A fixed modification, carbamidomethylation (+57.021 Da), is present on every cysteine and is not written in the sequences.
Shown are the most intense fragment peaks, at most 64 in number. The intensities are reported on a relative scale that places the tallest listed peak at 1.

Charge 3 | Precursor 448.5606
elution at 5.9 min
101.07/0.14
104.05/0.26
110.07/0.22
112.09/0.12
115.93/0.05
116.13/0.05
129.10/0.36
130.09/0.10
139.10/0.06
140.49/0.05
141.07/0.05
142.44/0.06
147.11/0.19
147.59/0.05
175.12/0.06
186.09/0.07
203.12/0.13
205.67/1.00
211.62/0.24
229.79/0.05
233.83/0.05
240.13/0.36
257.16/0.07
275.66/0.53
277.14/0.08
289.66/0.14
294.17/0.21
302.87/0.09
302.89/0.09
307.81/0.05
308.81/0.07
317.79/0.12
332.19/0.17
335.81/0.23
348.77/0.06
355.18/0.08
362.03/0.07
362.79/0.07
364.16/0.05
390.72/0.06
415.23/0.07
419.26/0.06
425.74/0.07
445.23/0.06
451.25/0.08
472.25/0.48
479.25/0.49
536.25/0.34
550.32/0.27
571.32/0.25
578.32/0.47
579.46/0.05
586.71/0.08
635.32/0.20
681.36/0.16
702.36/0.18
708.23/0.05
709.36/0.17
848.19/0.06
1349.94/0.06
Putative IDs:
* RHQGVMVGM(ox)GQK	0.99
Elemental formula: C54H94N20O16S2; Theoretical neutral mass: 1342.6598 Da; Precursor mass error: +0.1 ppm; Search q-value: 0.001; Precursor neutral mass: 1342.660 Da; Peptide ends: one end was not made by the enzyme; Stretches of unproven order: R1-H2, G8-M9, G10-Q11
Fragment assignments:
101.07/0.14 <imm(Q)>
104.05/0.26 <imm(M)>
110.07/0.22 <imm(H)>
112.09/0.12 <imm(R-NH3)>
115.93/0.05 <n/a>
116.13/0.05 <n/a>
129.10/0.36 <y1-H2O>
130.09/0.10 <y1-NH3>
139.10/0.06 <n/a>
140.49/0.05 <n/a>
141.07/0.05 <n/a>
142.44/0.06 <n/a>
147.11/0.19 <y1>
147.59/0.05 <b2^2>
175.12/0.06 <n/a>
186.09/0.07 <n/a>
203.12/0.13 <n/a>
205.67/1.00 <n/a>
211.62/0.24 <b3^2>
229.79/0.05 <n/a>
233.83/0.05 <n/a>
240.13/0.36 <b4^2>
257.16/0.07 <y2-H2O>
275.66/0.53 <n/a>
277.14/0.08 <b2-NH3>
289.66/0.14 <b5^2>
294.17/0.21 <b2>
302.87/0.09 <n/a>
302.89/0.09 <n/a>
307.81/0.05 <n/a>
308.81/0.07 <n/a>
317.79/0.12 <n/a>
332.19/0.17 <y3>
335.81/0.23 <n/a>
348.77/0.06 <n/a>
355.18/0.08 <b6^2>
362.03/0.07 <n/a>
362.79/0.07 <n/a>
364.16/0.05 <n/a>
390.72/0.06 <n/a>
415.23/0.07 <y4-CH4SO>
419.26/0.06 <n/a>
425.74/0.07 <n/a>
445.23/0.06 <n/a>
451.25/0.08 <a4>
472.25/0.48 <y5-CH4SO>
479.25/0.49 <b4>
536.25/0.34 <y5>
550.32/0.27 <a5>
571.32/0.25 <y6-CH4SO>
578.32/0.47 <b5>
579.46/0.05 <n/a>
586.71/0.08 <n/a>
635.32/0.20 <y6>
681.36/0.16 <a6>
702.36/0.18 <y7-CH4SO>
708.23/0.05 <n/a>
709.36/0.17 <b6>
848.19/0.06 <n/a>
1349.94/0.06 <n/a>

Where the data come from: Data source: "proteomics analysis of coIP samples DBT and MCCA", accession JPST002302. Sample species: Mus musculus. Enzyme used for proteolysis: trypsin. The peptide ions were fragmented by HCD; the mass spectrometer was Q Exactive.